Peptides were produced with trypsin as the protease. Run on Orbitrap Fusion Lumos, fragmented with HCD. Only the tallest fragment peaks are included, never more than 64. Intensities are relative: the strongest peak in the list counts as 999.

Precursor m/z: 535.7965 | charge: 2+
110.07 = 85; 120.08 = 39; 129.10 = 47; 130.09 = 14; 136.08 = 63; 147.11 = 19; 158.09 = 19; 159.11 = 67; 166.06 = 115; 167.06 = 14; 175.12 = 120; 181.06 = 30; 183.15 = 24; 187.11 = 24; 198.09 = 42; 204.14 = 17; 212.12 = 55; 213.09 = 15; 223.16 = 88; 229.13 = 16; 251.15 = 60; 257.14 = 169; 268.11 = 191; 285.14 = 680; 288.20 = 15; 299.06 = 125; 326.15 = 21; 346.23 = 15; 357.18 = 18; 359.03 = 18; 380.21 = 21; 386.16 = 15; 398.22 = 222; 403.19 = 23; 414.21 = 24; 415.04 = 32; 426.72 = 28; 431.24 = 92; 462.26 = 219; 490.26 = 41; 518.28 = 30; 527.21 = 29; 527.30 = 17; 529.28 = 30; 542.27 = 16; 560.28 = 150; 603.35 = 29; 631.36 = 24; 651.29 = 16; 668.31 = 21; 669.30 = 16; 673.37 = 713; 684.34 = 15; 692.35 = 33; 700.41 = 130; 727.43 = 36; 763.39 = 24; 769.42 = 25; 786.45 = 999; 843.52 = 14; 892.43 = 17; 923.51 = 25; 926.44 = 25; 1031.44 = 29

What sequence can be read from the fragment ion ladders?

The precursor has m/z 535.7965 and charge 2+, which gives a neutral mass of 1069.578 Da.

y series | from C-terminus | start H2O + H+ (19.018):
y1 175.12: +156.10 = R
y ion 431.24: +256.12 = perhaps Q + Q
y ion 560.28: +129.04 = E
y ion 673.37: +113.09 = L/I
y ion 786.45: +113.08 = L/I
y ion 923.51: +137.06 = H
Whole peptide (MH+) minus the last y ion: 147.08 = F

Reading from the N-terminal end, the b series starts at a proton (1.007):
b2 285.14: +284.13 = tentatively F + H, order unknown
b3 398.22: +113.08 = L/I

These singly charged ions give only part of the sequence: FHLLE[256.12 Da]R. L stands for leucine or isoleucine, which have the same mass.

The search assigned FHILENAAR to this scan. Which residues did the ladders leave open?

256.12: NAA, 256.117 by calculation
Whole peptide: calculated 1069.567 Da, measured 1069.578.

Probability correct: 99%
Fragment annotation: 175.12 [y1]; 431.24 [y4]; 560.28 [y5]; 673.37 [y6]; 786.45 [y7]; 923.51 [y8]; 462.26 [y8++]; 285.14 [b2]; 398.22 [b3]; 158.09 [y1-NH3]; 229.13 [y2-NH3]; 414.21 [y4-NH3]; 542.27 [y5-H2O]; 769.42 [y7-NH3]; 380.21 [b3-H2O]; 257.14 [a2]; 223.16 [internal HI-CO]; 251.15 [internal HI]; 357.18 [internal LEN]; 110.07 [imm. H]; 120.08 [imm. F]